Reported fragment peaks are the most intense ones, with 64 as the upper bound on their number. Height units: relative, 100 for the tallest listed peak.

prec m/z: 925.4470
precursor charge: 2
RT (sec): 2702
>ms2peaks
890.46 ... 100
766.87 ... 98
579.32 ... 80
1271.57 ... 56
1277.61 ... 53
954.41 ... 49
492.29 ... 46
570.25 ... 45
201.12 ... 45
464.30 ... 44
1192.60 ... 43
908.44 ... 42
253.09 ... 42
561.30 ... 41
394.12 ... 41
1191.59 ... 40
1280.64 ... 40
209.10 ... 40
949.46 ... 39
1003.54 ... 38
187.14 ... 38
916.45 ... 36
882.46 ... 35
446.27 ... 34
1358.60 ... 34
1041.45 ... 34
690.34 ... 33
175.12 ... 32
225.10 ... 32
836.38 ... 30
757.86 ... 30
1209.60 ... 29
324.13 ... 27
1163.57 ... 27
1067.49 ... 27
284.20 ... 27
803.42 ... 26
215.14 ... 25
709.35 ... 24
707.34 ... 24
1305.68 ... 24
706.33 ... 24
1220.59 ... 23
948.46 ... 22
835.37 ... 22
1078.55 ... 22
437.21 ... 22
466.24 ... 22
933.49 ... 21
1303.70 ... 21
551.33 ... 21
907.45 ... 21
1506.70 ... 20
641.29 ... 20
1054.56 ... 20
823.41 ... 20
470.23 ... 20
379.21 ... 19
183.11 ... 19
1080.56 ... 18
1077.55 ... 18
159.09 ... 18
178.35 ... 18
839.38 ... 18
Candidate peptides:
* IGIAHSPAWFEAHDLAD (prob. 0.99)
Modifications: none; Formula: C85H120N22O25; Theoretical neutral mass: 1848.8795 Da; Precursor error: -0.0 ppm; Share of listed intensity explained: 39%; Precursor neutral mass: 1848.879 Da; Specificity: one end was not made by the enzyme; Stretches of unproven order: I1-I3, A4-H5, P7-W9, A16-D17
Interpreted peaks: 766.87 = b14(2+), 579.32 = b6, 1271.57 = y11, 492.29 = b5, 570.25 = y5, 464.30 = a5, 1192.60 = b11-H2O isotope, 1191.59 = b11-H2O, 1280.64 = b12, 1358.60 = y12, 757.86 = b14-H2O(2+), 1209.60 = b11, 324.13 = int(AHD), 284.20 = b3, 709.35 = b13(2+), 437.21 = int(AHDL), 933.49 = b9, 551.33 = a6, 641.29 = y6, 823.41 = b15(2+), 379.21 = int(GIAH), 1080.56 = b10, 159.09 = Imm-W

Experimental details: Species sampled: Arabidopsis thaliana. Label-free proteomics of Arabidopsis seedlings overexpressing AtYchF1 or AtRPS7 in their respective knockdown mutant backgrounds. Lines expressing interaction-deficient mutant forms are included to assess the functional significance of the YchF1–RPS7 interaction, with Columbia wild type as a control. Proteolysis was carried out with trypsin. The instrument was Orbitrap Fusion Lumos, and the fragmentation method was HCD.